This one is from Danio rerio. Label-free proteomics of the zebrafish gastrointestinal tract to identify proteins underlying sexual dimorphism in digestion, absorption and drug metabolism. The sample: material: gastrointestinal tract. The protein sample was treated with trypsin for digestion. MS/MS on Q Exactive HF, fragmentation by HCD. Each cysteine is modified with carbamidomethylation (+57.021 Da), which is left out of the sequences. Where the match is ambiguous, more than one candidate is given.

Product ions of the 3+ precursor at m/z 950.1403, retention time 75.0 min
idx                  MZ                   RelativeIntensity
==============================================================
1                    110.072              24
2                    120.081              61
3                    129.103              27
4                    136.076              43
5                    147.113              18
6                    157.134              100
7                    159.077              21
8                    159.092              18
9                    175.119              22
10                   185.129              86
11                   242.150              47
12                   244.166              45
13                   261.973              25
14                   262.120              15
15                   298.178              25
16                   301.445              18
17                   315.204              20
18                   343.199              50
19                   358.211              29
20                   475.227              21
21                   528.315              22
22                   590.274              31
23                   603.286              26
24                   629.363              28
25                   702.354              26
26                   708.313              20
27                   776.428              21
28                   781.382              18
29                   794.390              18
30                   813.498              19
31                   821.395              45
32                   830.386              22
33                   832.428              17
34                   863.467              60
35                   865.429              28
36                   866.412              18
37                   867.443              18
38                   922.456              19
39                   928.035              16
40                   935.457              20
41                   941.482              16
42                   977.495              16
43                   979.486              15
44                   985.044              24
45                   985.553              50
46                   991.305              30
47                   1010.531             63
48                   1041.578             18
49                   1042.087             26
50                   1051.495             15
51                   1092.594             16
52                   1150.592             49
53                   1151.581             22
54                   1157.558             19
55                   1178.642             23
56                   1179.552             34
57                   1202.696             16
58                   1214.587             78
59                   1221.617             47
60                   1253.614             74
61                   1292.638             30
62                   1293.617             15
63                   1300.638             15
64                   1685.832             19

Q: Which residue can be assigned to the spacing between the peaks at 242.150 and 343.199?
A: The gap amounts to 101.049; the matching residue is threonine (T) at residue mass 101.048.

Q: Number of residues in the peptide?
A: It has 26 residues.

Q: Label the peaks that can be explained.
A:
ion	m/z
y1 +K	147.113
y2 +P	244.166
y3 +N	358.211
y5 +GL	528.315
y6 +T	629.363
y7 +F	776.428
y8 +S	863.467
y9 +F	1010.531
y10 +M[Oxidation]	1157.558
y11 +G	1214.587
y15	1685.832
y22++	1253.614
b2 +AL	185.129
b3 +G	242.150
b4 +T	343.199
y1-H2O	129.103
y11-CH4SO	1150.592
y22-CH4SO++	1221.617
a2	157.134
a4	315.204
internal GT	159.077
internal PGTWEH	708.313
imm. H	110.072
imm. F	120.081
imm. W	159.092

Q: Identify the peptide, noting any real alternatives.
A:
- ALGTPGTWEHITEQIGM[Oxidation]FSFTGLNPK (very high, 99%)

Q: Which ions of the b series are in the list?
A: b2, b3 and b4.

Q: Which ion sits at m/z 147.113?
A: Ion y1 is the peak at m/z 147.113: the last residue (K), charge 1+.

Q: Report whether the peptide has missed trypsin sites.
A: Zero.